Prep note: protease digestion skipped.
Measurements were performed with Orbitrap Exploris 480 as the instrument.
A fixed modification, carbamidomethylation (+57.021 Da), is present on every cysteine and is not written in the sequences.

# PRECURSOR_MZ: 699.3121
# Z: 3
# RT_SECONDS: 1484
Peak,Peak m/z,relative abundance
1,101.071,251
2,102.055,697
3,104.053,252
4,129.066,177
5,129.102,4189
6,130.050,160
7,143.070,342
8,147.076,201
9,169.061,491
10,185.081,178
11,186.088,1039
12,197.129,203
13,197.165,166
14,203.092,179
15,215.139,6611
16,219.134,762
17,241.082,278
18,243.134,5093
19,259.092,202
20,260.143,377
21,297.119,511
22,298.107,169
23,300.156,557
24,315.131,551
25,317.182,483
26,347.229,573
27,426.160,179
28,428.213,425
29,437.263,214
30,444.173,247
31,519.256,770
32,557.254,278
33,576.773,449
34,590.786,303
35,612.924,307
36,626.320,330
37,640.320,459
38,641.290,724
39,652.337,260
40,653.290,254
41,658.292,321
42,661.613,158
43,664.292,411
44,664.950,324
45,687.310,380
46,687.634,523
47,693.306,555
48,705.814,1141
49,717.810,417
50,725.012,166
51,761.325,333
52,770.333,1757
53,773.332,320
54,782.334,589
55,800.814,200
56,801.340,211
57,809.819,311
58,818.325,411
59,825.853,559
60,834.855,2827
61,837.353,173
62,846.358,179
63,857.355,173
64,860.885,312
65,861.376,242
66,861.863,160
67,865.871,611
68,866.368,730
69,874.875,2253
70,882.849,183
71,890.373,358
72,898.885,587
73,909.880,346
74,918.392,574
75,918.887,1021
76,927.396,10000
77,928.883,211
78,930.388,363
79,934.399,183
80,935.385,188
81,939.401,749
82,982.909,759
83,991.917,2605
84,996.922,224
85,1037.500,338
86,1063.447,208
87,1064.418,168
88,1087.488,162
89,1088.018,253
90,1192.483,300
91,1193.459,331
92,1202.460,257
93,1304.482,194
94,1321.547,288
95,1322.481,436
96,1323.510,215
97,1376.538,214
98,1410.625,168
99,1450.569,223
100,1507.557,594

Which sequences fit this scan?
LEGQEEEEDNRDSSMKLS (0.99)

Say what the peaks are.
101.071 [imm Q], 102.055 [imm E], 104.053 [imm M], 186.088 [GQ internal], 215.139 [a2+], 219.134 [y2+], 241.082 [EE-H2O internal], 243.134 [b2+], 259.092 [EE internal], 260.143 [MK internal], 297.119 [EGQ-H2O internal], 300.156 [b3+], 315.131 [EGQ internal], 347.229 [y3+], 428.213 [b4+], 444.173 [EGQE internal], 519.256 [y9++], 557.254 [b5+], 576.773 [y10++], 641.290 [y11++], 652.337 [y6+], 661.613 [y17+++], 693.306 [p-H2O+++], 705.814 [y12++], 761.325 [y13-H2O++], 770.333 [y13++], 800.814 [b14-H2O++], 809.819 [b14++], 825.853 [y14-H2O++], 834.855 [y14++], 890.373 [y15-NH3++], 898.885 [y15++], 918.392 [y16-H2O++], 918.887 [y16-NH3++], 927.396 [y16++], 930.388 [b16-H2O++], 939.401 [b16++], 982.909 [y17-H2O++], 991.917 [y17++], 1037.500 [y9+], 1410.625 [y12+]